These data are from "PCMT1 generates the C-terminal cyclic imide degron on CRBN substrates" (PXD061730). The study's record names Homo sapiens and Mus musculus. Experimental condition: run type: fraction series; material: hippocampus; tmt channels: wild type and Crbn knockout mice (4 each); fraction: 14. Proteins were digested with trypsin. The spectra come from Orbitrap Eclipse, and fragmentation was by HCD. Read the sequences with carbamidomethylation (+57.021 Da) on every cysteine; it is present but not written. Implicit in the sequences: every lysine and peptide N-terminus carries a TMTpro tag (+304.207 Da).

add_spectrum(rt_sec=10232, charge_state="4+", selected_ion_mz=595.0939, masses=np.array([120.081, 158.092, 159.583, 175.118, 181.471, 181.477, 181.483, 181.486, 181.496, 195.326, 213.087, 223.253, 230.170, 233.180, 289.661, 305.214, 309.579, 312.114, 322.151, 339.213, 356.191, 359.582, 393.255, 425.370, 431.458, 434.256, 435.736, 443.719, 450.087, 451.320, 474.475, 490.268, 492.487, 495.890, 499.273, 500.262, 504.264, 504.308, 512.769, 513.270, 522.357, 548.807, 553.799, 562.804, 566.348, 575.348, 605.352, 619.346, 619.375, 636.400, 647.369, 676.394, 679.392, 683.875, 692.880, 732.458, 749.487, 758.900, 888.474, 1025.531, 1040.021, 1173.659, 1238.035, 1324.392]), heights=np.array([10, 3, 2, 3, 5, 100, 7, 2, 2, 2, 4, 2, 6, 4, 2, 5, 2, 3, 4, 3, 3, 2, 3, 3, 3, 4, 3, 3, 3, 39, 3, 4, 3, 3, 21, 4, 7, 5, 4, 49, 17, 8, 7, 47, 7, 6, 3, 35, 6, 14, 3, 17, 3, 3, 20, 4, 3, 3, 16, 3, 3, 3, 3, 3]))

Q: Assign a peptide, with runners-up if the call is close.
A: AQATPDHVLFMLLNAK (prob. 99%)

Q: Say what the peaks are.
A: F immonium at 120.081; int PD at 213.087; intact tag at 305.214; y1 at 451.320; b7-H2O++ at 504.264; b2 at 504.308; b7++ at 513.270; y2 at 522.357; b8-H2O++ at 553.799; b8++ at 562.804; b3 at 575.348; b9++ at 619.346; y3-NH3 at 619.375; y3 at 636.400; b4 at 676.394; b10-H2O++ at 683.875; b10++ at 692.880; y4-NH3 at 732.458; y4 at 749.487; b6 at 888.474; b7 at 1025.531

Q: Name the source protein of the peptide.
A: Disco-interacting protein 2 homolog B (DIP2B, Q9P265, Homo sapiens), residues 999 to 1014; number of other genes with the same peptide: 1.